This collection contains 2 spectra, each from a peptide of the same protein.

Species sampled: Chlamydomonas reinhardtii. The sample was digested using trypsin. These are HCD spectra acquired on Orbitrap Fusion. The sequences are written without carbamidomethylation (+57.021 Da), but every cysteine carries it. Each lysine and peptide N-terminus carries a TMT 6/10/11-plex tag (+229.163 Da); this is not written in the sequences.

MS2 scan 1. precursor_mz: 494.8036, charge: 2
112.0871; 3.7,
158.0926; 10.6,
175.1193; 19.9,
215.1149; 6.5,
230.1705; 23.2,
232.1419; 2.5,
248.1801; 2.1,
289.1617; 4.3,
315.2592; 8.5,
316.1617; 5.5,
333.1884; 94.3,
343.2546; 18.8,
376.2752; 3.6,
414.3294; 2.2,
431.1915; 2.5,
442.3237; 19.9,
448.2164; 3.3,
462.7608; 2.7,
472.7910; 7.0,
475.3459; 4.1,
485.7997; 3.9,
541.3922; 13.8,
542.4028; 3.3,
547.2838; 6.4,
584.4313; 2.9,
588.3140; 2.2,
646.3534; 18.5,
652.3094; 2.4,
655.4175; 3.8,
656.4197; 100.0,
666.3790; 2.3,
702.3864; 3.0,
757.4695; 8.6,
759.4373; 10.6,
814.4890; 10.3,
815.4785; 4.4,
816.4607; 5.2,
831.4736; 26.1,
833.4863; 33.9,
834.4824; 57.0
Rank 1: LVVDTGR
Estimated probability: 99%
Peak assignments: imm(R-NH3) 112.09, y1-NH3 158.09, y1 175.12, y2-NH3 215.11, intact tag 230.17, y2 232.14, a1 315.26, y3-NH3 316.16, y3 333.19, b1 343.25, a2 414.33, y4-NH3 431.19, b2 442.32, y4 448.22, parent-H2O(2+) 485.80, b3 541.39, y5 547.28, y6 646.35, b4 656.42, b5 757.47, b6 814.49

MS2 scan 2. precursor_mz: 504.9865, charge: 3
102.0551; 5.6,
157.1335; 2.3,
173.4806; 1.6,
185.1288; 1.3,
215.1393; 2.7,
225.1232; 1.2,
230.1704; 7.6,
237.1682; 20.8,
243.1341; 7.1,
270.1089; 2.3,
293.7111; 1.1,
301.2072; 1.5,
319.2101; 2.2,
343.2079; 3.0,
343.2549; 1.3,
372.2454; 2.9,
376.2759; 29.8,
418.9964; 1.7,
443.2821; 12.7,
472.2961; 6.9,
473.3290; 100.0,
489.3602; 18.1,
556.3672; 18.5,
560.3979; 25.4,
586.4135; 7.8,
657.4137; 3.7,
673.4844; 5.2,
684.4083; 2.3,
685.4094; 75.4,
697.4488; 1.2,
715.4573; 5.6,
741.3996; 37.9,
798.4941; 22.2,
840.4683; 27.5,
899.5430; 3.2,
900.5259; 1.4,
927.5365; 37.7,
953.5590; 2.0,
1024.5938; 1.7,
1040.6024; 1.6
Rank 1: LEPGDVIALK
Estimated probability: 99%
Peak assignments: imm(E) 102.06, intact tag 230.17, internal PGD 270.11, b1 343.25, y1 376.28, b2 472.30, y2 489.36, y3 560.40, y4 673.48, b5 741.40, b6 840.47, b7 953.56, b8 1024.59

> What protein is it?
MIR domain-containing protein (CHLRE_16g665450v5, A0A2K3CTW4).